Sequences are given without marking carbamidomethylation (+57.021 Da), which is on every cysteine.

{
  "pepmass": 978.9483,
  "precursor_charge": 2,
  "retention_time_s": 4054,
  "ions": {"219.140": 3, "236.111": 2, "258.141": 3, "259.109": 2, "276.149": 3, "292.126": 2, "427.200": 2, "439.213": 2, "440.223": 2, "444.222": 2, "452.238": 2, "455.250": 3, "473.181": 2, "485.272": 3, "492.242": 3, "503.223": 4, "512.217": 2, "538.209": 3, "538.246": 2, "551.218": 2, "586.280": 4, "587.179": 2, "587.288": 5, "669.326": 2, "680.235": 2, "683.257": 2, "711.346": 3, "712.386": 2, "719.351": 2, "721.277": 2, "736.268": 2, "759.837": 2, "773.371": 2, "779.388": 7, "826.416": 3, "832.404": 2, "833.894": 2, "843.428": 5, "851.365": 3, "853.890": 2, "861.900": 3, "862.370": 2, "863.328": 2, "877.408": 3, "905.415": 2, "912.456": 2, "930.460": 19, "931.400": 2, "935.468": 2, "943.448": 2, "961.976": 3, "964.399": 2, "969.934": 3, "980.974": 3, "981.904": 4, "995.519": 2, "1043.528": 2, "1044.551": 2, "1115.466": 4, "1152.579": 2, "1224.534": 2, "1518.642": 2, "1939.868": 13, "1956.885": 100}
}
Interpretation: FSGYGGCNAISGSIFYEK (confident)
Modifications: only the fixed ones; Calculated mass: 1955.8724 Da; Precursor mass error: +4.9 ppm; Share of listed intensity explained: 19%; Bonds covered: 9 of 17; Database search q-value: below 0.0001; Protein match: Heat shock protein HslJ (SAMN05444388_102151, A0A1M5IKW5); Residues: 183-200; Species: Flavobacterium johnsoniae; Order not fixed by the main ion series: Y4-G5, G6-A9, G12-I14, Y16-K18
Labelled peaks: y8 = 930.460 | y7 = 843.428 | y4 = 586.280 | y16^2 = 861.900 | y2-H2O = 258.141 | p-H2O^2 = 969.934 | y3 = 439.213 | b5 = 512.217 | b6-H2O = 551.218 | b3 = 292.126 | y17^2 = 905.415 | b15 = 1518.642 | y8-H2O = 912.456 | y9 = 1043.528

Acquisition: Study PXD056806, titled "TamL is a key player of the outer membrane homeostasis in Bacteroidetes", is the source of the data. Derived from Flavobacterium johnsoniae. Sample details: medium: CYE medium. Peptides were generated by digestion with trypsin. Tandem mass spectra were obtained on timsTOF Pro.